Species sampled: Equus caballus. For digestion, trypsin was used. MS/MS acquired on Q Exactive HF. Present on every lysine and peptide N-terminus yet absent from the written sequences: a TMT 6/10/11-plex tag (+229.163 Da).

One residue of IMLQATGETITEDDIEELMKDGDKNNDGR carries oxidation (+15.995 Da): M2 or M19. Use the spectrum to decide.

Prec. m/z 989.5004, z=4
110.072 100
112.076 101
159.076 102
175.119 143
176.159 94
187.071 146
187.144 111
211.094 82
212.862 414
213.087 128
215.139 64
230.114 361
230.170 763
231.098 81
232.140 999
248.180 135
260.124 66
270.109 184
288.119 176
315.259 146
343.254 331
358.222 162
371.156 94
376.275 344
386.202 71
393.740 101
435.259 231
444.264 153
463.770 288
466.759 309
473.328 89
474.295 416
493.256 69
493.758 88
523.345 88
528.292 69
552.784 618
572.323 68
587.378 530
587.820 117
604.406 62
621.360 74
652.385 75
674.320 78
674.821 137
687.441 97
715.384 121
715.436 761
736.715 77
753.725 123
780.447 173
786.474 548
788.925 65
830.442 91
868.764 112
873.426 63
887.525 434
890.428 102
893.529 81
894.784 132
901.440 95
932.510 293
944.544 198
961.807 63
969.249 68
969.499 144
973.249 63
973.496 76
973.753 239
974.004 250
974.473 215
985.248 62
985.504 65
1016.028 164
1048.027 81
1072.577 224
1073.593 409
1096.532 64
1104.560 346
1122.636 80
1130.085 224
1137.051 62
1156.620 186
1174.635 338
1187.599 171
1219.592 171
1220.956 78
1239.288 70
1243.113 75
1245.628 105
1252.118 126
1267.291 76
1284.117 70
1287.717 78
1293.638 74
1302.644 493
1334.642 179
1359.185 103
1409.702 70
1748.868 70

With the modification at M19, the peptide reads IMLQATGETITEDDIEELM[+15.9949]KDGDKNNDGR. Take b3 at 587.378, b4 at 715.436 and b5 at 786.474: this evidence fits M19 and not M2.

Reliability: near certain, 99%
Labelled peaks: 159.076 (internal TG), 175.119 (y1), 187.071 (internal GE), 187.144 (internal TI-28), 213.087 (internal ET-18), 215.139 (internal TI), 230.114 (internal ATG), 230.170 (whole tag), 231.098 (internal ET), 232.140 (y2), 270.109 (internal TGE-18), 288.119 (internal TGE), 315.259 (a1), 343.254 (b1), 466.759 (y6^2), 474.295 (b2), 552.784 (y8^2), 587.378 (b3), 687.441 (a4), 715.436 (b4), 736.715 (y15^3), 786.474 (b5), 788.925 (y10^2), 887.525 (b6), 932.510 (y6), 944.544 (b7), 973.496 (parent-64^4), 973.753 (parent-64^4 M+1), 974.004 (parent-64^4 M+2), 985.248 (parent-17^4), 985.504 (parent-17^4 M+1), 1016.028 (y14-64^2), 1048.027 (y14^2), 1073.593 (b8), 1104.560 (y8), 1156.620 (b9-18), 1174.635 (b9), 1219.592 (y9), 1252.118 (y18-64^2), 1284.117 (y18^2), 1287.717 (b10), 1302.644 (y19-64^2), 1334.642 (y19^2)